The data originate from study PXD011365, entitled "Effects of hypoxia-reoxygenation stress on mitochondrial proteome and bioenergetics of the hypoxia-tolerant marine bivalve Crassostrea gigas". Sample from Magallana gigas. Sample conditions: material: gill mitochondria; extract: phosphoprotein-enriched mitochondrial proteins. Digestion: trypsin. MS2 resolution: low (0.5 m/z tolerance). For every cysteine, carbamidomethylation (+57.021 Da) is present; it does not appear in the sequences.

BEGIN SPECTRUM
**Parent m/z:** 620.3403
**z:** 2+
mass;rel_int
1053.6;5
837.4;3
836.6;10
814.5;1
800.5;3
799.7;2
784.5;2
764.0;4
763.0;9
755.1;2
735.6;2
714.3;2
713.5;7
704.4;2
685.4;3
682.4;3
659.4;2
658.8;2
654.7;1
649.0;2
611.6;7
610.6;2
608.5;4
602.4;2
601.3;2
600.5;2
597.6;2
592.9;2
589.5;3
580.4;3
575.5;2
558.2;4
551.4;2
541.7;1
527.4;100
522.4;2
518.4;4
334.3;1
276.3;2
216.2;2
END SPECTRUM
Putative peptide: SVPTAVYSFLR (confidence 90%)
Molecular formula: C58H90N14O16
Calculated monoisotopic mass: 1238.6659 Da
Bonds covered: 3 of 10
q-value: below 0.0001
Labelled peaks:
m/z 518.4: y9-18^2
m/z 527.4: y9^2
m/z 611.6: precursor-18^2
m/z 685.4: y5
m/z 784.5: y6
m/z 1053.6: y9